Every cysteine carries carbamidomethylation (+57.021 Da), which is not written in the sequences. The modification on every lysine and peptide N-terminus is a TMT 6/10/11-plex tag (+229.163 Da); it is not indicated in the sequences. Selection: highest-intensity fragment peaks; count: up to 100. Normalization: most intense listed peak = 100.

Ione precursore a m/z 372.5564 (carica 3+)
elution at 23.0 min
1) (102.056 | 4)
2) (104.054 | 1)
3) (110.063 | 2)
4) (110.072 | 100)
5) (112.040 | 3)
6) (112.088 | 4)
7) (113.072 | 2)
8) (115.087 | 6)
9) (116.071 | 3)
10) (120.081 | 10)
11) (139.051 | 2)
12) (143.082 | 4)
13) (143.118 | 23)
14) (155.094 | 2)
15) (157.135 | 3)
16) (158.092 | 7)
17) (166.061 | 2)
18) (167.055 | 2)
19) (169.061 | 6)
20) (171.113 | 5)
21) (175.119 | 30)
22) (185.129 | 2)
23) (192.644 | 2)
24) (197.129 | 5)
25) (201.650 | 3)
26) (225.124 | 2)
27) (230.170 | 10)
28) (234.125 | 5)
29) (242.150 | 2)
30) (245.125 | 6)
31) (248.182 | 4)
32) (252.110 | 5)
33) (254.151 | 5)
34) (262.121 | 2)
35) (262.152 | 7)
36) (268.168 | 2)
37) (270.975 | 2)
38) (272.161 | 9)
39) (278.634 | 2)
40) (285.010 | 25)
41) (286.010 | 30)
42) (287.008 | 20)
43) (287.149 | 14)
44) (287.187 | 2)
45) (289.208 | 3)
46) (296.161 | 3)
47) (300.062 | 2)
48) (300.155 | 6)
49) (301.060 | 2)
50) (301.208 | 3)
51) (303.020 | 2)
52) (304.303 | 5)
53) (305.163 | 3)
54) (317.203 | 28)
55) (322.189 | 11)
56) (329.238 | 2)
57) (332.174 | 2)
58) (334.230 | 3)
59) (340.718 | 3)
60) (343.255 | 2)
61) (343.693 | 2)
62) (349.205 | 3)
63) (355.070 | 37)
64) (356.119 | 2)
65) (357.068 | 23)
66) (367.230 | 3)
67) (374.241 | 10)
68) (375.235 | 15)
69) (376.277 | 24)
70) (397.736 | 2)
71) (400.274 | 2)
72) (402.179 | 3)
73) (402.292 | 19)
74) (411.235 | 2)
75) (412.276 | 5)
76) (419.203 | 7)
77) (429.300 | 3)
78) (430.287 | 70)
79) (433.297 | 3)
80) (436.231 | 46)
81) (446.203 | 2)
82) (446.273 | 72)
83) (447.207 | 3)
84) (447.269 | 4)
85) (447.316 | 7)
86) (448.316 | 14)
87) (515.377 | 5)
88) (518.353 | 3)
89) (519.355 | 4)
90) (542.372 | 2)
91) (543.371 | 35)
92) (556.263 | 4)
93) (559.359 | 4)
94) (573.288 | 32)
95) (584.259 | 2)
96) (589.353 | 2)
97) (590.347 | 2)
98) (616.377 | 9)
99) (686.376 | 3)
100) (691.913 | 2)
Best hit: SIIHNFR
Est. probability: 99%
Could also be: nothing close
Elemental formula: C48[13C]4H83N14[15N]O12
Calculated mass: 1114.6450 Da
Precursor neutral mass: 1114.647 Da
Ion assignments: y1 175.12, y2 322.19, y3 436.23, y4 573.29, y4++ 287.15, y5 686.38, y5++ 343.69, b1 317.20, b2 430.29, b3 543.37, b4++ 340.72, b5++ 397.74, y1-NH3 158.09, y2-NH3 305.16, y3-NH3 419.20, y4-NH3 556.26, y4-NH3++ 278.63, b2-H2O 412.28, a1 289.21, a2 402.29, a3 515.38, internal NF-CO 234.13, internal HN 252.11, internal NF 262.12, Imm-H 110.07, Imm-R-NH3 112.09, Imm-F 120.08, intact tag 230.17

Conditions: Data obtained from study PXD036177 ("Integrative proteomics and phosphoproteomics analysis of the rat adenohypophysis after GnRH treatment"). The origin of the sample is Rattus norvegicus. Recorded for this sample: material: adenohypophysis; multiplexed conditions: negative control and GnRH (gonadorelin) treated. Digested with trypsin. Acquisition: HCD on Q Exactive HF.